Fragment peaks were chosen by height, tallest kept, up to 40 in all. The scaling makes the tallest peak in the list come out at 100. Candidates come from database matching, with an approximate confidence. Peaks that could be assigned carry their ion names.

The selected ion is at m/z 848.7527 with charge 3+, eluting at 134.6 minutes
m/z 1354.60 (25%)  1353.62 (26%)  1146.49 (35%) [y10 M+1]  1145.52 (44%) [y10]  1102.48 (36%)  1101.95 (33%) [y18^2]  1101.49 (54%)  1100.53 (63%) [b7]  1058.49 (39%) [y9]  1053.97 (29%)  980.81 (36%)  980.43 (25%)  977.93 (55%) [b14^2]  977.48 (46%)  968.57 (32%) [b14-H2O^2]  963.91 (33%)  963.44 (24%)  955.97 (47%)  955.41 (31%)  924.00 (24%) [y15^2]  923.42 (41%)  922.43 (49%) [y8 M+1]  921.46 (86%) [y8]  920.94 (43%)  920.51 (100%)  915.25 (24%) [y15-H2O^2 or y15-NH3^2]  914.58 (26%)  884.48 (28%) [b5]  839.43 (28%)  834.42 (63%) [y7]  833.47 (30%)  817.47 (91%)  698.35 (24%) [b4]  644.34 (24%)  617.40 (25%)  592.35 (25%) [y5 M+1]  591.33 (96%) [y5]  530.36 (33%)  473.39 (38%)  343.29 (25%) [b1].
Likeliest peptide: [TMT6plex]-LPEEWSQ[Deamidated]WLSHSGWPGYVR
ID confidence: strong, 90%
Modifications: a TMT 6/10/11-plex tag on the N-terminus and deamidation on Q7
Precursor mass error: -2.9 ppm
Intensity explained: 45%
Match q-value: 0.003
Taxon: Bos taurus
Measured neutral mass: 2543.236 Da
Stretches of unproven order: P2-E4, S6-Q7, W8-L9, G13-W14, P15-R19

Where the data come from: The study's record names Homo sapiens and Bos taurus. The study maps C-terminal cyclic imide post-translational modifications in proteins and tests whether the E3 ligase adaptor cereblon recognises them as degrons. Proteomes of tissues (red blood cells, bovine lens) and human cell lines were profiled by TMT-labelled quantitative proteomics to see how cereblon regulates these modifications globally. Recorded for this sample: material: eye lens; extract: tryptic peptides, high-pH reversed-phase fraction; fraction: 4. Digestion enzyme: trypsin. MS2 spectra: CID, acquired on Orbitrap Fusion Lumos. Fragments were measured at unit resolution, so match them within 0.5 m/z.